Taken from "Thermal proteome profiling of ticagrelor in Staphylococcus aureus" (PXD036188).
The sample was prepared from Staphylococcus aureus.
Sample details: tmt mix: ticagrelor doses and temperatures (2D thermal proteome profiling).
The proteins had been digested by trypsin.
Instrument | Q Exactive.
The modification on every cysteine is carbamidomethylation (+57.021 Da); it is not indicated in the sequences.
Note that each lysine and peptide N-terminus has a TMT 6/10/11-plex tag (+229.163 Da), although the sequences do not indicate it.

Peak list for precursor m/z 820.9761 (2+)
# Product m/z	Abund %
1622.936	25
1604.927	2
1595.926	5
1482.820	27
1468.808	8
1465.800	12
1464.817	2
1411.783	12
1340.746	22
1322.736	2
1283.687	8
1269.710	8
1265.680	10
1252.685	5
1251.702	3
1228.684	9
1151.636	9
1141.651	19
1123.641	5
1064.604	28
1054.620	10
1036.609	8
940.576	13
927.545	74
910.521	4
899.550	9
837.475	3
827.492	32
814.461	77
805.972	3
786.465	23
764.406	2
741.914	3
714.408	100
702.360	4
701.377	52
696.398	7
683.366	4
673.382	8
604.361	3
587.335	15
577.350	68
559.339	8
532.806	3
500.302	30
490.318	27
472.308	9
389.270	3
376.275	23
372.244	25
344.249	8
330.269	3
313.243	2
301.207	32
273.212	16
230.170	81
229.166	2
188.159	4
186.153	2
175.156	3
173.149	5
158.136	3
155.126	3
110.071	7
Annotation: 376.275 -> y1 +K, 490.318 -> y2 +N, 577.350 -> y3 +S, 714.408 -> y4 +H, 827.492 -> y5 +I, 940.576 -> y6 +L, 1054.620 -> y7 +N, 1141.651 -> y8 +S, 1269.710 -> y9 +Q, 1340.746 -> y10 +A, 301.207 -> b1 +A, 372.244 -> b2 +A, 500.302 -> b3 +Q, 587.335 -> b4 +S, 701.377 -> b5 +N, 814.461 -> b6 +L, 927.545 -> b7 +I, 1064.604 -> b8 +H, 532.806 -> b8++, 1151.636 -> b9 +S, 1265.680 -> b10 +N, 559.339 -> y3-H2O, 696.398 -> y4-H2O, 1036.609 -> y7-H2O, 1123.641 -> y8-H2O, 1251.702 -> y9-H2O, 1252.685 -> y9-NH3, 1322.736 -> y10-H2O, 683.366 -> b5-H2O, 910.521 -> b7-NH3, 273.212 -> a1, 344.249 -> a2, 472.308 -> a3, 673.382 -> a5, 786.465 -> a6, 899.550 -> a7, 110.071 -> imm(H), 230.170 -> tag ion
Proposed sequence: AAQSNLIHSNK - 99%
Modifications: only the fixed ones; Calculated mass: 1639.9411 Da; Error: -2.1 ppm; Matched intensity: 85%; Bond coverage: 10 of 10; From protein: Small ribosomal subunit protein bS20 (rpsT, Q99TR3)